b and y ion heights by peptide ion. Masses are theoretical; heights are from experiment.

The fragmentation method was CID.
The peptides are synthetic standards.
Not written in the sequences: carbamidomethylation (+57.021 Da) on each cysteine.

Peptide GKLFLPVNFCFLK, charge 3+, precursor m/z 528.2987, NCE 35
186.124 6 b2
260.197 6 y2
280.184 1 b5²⁺
284.152 16 y4²⁺
299.208 2 b3
328.710 65 b6²⁺
357.686 24 y5²⁺
378.244 89 b7²⁺
407.265 12 y3
414.707 88 y6²⁺
435.266 57 b8²⁺
446.276 32 b4
464.241 12 y7²⁺
508.800 49 b9²⁺
512.768 60 y8²⁺
559.360 73 b5
567.296 33 y4
569.310 33 y9²⁺
588.815 8 b10²⁺
642.844 5 y10²⁺
656.413 13 b6
662.350 6 b11²⁺
699.386 11 y11²⁺
714.364 59 y5
718.892 20 b12²⁺
755.481 38 b7
763.434 1 y12²⁺
828.407 100 y6
869.524 9 b8
927.476 4 y7
1016.593 1 b9
1024.528 3 y8
1176.623 1 b10
1323.692 1 b11

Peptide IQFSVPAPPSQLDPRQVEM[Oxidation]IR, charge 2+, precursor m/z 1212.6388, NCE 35
389.218 1 b3
435.238 1 y3
476.250 1 b4
564.281 1 y4
575.319 1 b5
663.349 1 y5
743.409 1 b7
744.385 1 y12²⁺
791.408 1 y6
817.438 1 b15²⁺
840.461 1 b8
841.438 1 y14²⁺
881.468 1 b16²⁺
925.483 1 y16²⁺
937.514 1 b9
947.509 1 y7
975.017 1 y17²⁺
995.523 1 b18²⁺
1018.533 1 y18²⁺
1024.546 1 b10
1044.562 100 y8
1092.068 1 y19²⁺
1125.583 1 b20²⁺
1152.605 3 b11
1156.097 1 y20²⁺
1159.589 2 y9
1265.689 1 b12
1272.673 1 y10
1380.716 44 b13
1400.731 1 y11
1477.769 1 b14
1487.763 1 y12
1584.816 1 y13
1633.870 1 b15
1681.869 1 y14
1752.906 1 y15
1761.928 1 b16
1849.959 1 y16
1949.027 1 y17
1990.039 1 b18

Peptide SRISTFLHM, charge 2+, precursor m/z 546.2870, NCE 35
244.140 2 b2
273.156 1 b5²⁺
287.117 26 y2
346.690 1 b6²⁺
357.224 1 b3
368.178 1 y6²⁺
400.201 4 y3
403.232 1 b7²⁺
444.257 2 b4
471.761 73 b8²⁺
547.270 1 y4
648.317 2 y5
692.373 13 b6
735.349 2 y6
805.457 100 b7
848.433 5 y7
942.516 2 b8

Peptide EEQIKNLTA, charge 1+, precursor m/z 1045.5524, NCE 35
387.151 19 b3
418.230 1 y4
500.235 26 b4
546.325 29 y5
628.330 5 b5
659.409 14 y6
742.373 27 b6
787.467 14 y7
855.457 100 b7
916.510 5 y8
956.505 68 b8

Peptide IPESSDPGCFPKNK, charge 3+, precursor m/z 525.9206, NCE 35
195.129 1 y3²⁺
211.144 2 b2
261.156 1 y2
317.190 1 y5²⁺
340.187 1 b3
389.251 1 y3
397.205 1 y6²⁺
425.716 1 y7²⁺
427.219 1 b4
474.242 100 y8²⁺
486.303 3 y4
514.251 2 b5
531.755 1 y9²⁺
575.271 3 y10²⁺
618.788 8 y11²⁺
629.278 46 b6
633.372 1 y5
658.303 1 b12²⁺
683.309 19 y12²⁺
715.324 1 b13²⁺
726.330 1 b7
731.835 27 y13²⁺
783.352 1 b8
793.403 1 y6
850.424 1 y7
943.383 1 b9
947.477 2 y8
1090.451 1 b10
1149.536 1 y10
1236.568 1 y11
1315.599 1 b12

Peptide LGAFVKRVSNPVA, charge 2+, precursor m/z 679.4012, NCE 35
242.150 4 b3
286.176 14 y3
386.745 1 b7²⁺
389.218 4 b4
400.219 4 y4
436.279 1 b8²⁺
485.296 3 y9²⁺
487.251 2 y5
488.287 8 b5
536.817 12 b10²⁺
558.830 7 y10²⁺
585.343 25 b11²⁺
586.320 8 y6
594.348 6 y11²⁺
616.382 7 b6
622.859 10 y12²⁺
634.877 100 b12²⁺
742.421 19 y7
772.483 6 b7
870.516 20 y8
871.551 18 b8
958.583 13 b9
969.584 11 y9
1072.626 44 b10
1116.652 2 y10
1169.679 1 b11
1187.690 1 y11
1244.711 1 y12

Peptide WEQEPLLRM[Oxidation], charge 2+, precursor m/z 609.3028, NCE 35
316.129 25 b2
322.154 30 y2
323.191 8 y5²⁺
435.238 14 y3
444.188 15 b3
451.742 13 y7²⁺
516.263 1 y8²⁺
526.780 6 b8²⁺
548.323 3 y4
573.230 41 b4
645.375 100 y5
670.283 1 b5
774.418 32 y6
783.367 5 b6
896.451 15 b7
902.476 57 y7
1031.519 5 y8
1052.552 11 b8

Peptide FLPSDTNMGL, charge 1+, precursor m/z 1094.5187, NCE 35
320.164 1 y3
358.213 1 b3
434.207 1 y4
445.245 1 b4
535.254 1 y5
560.271 1 b5
650.281 1 y6
661.319 1 b6
737.313 1 y7
775.362 2 b7
834.366 100 y8
906.403 9 b8
947.450 1 y9
963.424 8 b9

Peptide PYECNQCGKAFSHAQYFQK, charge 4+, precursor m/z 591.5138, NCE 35
261.123 11 b2
275.171 2 y2
293.155 2 y4²⁺
357.184 2 y5²⁺
385.858 3 y9³⁺
390.166 6 b3
392.703 4 y6²⁺
422.240 6 y3
452.235 7 y11³⁺
461.233 25 y7²⁺
471.242 4 y12³⁺
504.749 6 y8²⁺
524.586 10 y13³⁺
527.219 29 b13³⁺
550.197 6 b4
550.898 18 b14³⁺
567.272 20 y14³⁺
569.226 38 b9²⁺
578.283 19 y9²⁺
585.303 52 y4
593.584 1 b15³⁺
605.286 8 y15³⁺
613.801 10 y10²⁺
658.630 48 y16³⁺
664.240 6 b5
677.849 9 y11²⁺
678.279 5 b11²⁺
696.961 19 b17³⁺
701.644 100 y17³⁺
706.359 20 y12²⁺
713.362 22 y5
721.795 8 b12²⁺
755.998 33 y18³⁺
784.399 23 y6
790.324 10 b13²⁺
792.298 12 b6
825.843 3 b14²⁺
889.872 3 b15²⁺
907.426 7 y15²⁺
921.458 4 y7
952.329 2 b7
971.404 7 b16²⁺
1008.490 3 y8
1009.350 3 b8
1051.962 1 y17²⁺
1108.968 1 b18²⁺
1133.494 1 y18²⁺
1137.445 1 b9
1155.558 1 y9
1226.595 1 y10